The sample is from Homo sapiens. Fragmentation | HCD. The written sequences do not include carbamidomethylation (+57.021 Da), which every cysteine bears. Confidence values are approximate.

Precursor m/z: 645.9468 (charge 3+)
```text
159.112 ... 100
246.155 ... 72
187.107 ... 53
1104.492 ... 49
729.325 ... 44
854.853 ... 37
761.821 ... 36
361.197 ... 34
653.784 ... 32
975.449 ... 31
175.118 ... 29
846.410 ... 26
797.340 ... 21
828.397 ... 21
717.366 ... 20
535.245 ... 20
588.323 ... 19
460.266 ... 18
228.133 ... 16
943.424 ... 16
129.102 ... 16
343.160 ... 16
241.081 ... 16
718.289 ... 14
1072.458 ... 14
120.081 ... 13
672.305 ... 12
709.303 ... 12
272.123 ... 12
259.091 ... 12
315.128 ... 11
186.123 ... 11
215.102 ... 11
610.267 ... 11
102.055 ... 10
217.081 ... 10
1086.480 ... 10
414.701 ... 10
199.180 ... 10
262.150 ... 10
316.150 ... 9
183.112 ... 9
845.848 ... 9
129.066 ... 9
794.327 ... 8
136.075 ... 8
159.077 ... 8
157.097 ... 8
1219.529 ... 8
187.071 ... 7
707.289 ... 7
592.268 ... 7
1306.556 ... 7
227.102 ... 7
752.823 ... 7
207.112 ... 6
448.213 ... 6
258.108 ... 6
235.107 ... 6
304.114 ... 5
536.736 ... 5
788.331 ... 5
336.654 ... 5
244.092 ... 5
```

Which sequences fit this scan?
AGVDASESFEDVGHSSDAR
Estimated confidence: confident

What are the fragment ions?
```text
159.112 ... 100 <?>
246.155 ... 72 <y2>
187.107 ... 53 <internal VD-CO>
1104.492 ... 49 <?>
729.325 ... 44 <y7>
854.853 ... 37 <y16++>
761.821 ... 36 <y14++>
361.197 ... 34 <?>
653.784 ... 32 <y12++>
975.449 ... 31 <?>
175.118 ... 29 <y1>
846.410 ... 26 <?>
797.340 ... 21 <y15++>
828.397 ... 21 <y8>
717.366 ... 20 <?>
535.245 ... 20 <y5>
588.323 ... 19 <?>
460.266 ... 18 <?>
228.133 ... 16 <b3>
943.424 ... 16 <y9>
129.102 ... 16 <internal GV-CO>
343.160 ... 16 <b4>
241.081 ... 16 <?>
718.289 ... 14 <?>
1072.458 ... 14 <y10>
120.081 ... 13 <Imm-F>
672.305 ... 12 <y6>
709.303 ... 12 <y13-H2O++>
272.123 ... 12 <internal GVD>
259.091 ... 12 <?>
315.128 ... 11 <?>
186.123 ... 11 <?>
215.102 ... 11 <internal VD>
610.267 ... 11 <y11++>
102.055 ... 10 <Imm-E>
217.081 ... 10 <internal SE>
1086.480 ... 10 <?>
414.701 ... 10 <y8++>
199.180 ... 10 <?>
262.150 ... 10 <?>
316.150 ... 9 <?>
183.112 ... 9 <?>
845.848 ... 9 <b17++>
129.066 ... 9 <b2>
794.327 ... 8 <?>
136.075 ... 8 <?>
159.077 ... 8 <internal AS>
157.097 ... 8 <internal GV>
1219.529 ... 8 <y11>
187.071 ... 7 <internal DA>
707.289 ... 7 <?>
592.268 ... 7 <?>
1306.556 ... 7 <y12>
227.102 ... 7 <?>
752.823 ... 7 <y14-H2O++>
207.112 ... 6 <internal SF-CO>
448.213 ... 6 <y4>
258.108 ... 6 <?>
235.107 ... 6 <internal SF>
304.114 ... 5 <internal SES>
536.736 ... 5 <y10++>
788.331 ... 5 <b16++>
336.654 ... 5 <y6++>
244.092 ... 5 <?>
```

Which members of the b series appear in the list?
b2, b3, b4, b16 and b17.

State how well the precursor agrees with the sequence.
theoretical_mz=645.9487; error=-2.9 ppm.

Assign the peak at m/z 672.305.
The peak at m/z 672.305 comes from y6, that is, the last 6 residues (HSSDAR), charge 1+.

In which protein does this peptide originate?
Cytochrome b5 type B (CYB5B, O43169), residues 70 to 88.